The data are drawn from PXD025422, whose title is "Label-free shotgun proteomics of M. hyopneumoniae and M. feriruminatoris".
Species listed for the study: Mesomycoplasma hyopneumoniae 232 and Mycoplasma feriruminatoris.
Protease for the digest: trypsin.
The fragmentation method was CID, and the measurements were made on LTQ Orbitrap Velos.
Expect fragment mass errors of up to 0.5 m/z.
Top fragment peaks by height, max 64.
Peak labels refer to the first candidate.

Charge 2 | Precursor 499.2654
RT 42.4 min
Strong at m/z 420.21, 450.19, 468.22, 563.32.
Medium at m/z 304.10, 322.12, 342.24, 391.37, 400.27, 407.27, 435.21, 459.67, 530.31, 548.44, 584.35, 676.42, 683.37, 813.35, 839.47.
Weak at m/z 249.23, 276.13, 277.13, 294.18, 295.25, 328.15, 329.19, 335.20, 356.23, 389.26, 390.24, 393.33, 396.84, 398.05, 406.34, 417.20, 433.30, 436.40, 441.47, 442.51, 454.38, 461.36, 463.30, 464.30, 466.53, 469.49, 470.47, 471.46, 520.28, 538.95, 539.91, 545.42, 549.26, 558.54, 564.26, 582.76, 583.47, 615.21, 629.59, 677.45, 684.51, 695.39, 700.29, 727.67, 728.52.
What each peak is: 294.18 = a3 | 304.10 = b3-H2O | 322.12 = b3 | 335.20 = y3 | 407.27 = a4 | 417.20 = b4-H2O | 420.21 = y7^2 | 435.21 = b4 | 436.40 = b4+i | 450.19 = y4 | 520.28 = a5 | 530.31 = b5-H2O | 548.44 = b5 | 549.26 = b5+i | 563.32 = y5 | 564.26 = y5+i | 676.42 = y6 | 677.45 = y6+i | 839.47 = y7
Hits:
1. GTYIIN[Deamidated]STK (98%)
PTMs: deamidation on N6
Formula: C44H72N10O16
Calculated monoisotopic mass: 996.5128 Da
Precursor error: +3.5 ppm
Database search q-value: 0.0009
From protein: Elongation factor G (fusA, Q601W8)
Location: 335-343
Species: Mesomycoplasma hyopneumoniae
Observed mass: 996.516 Da